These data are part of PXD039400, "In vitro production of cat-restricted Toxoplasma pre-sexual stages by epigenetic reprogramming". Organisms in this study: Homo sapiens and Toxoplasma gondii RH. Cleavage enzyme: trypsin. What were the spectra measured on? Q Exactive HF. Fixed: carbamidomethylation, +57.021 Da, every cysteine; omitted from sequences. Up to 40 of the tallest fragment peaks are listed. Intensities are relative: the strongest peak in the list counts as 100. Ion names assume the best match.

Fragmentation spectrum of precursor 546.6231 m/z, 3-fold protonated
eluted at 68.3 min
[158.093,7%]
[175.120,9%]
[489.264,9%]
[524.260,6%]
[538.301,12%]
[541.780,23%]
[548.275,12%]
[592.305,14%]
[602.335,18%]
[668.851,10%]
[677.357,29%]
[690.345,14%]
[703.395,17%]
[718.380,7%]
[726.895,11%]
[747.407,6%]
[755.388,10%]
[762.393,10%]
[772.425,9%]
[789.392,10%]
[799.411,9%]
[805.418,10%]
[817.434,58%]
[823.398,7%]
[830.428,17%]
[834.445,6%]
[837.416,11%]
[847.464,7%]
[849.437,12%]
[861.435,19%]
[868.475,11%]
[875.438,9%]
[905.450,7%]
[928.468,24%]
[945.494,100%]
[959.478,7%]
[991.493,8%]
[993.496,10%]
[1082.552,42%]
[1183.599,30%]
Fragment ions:
  158.09 a2
  175.12 y1
  489.26 y3
  538.30 b6-H2O
  541.78 y8 2+
  592.31 y9 2+
  677.36 y11 2+
  703.40 y5
  718.38 y12-NH3 2+
  726.90 y12 2+
  817.43 y6
  928.47 y7-NH3
  945.49 y7
  1082.55 y8
  1183.60 y9
Shortlist:
1) NAVGITHQNTLQWR (99%)
Elemental formula: C71H112N24O21
Theoretical neutral mass: 1636.8434 Da
Precursor mass error: +2.5 ppm
Bonds covered: 9 of 13
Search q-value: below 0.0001
Protein: Micronemal protein 1 (MIC1, O00834)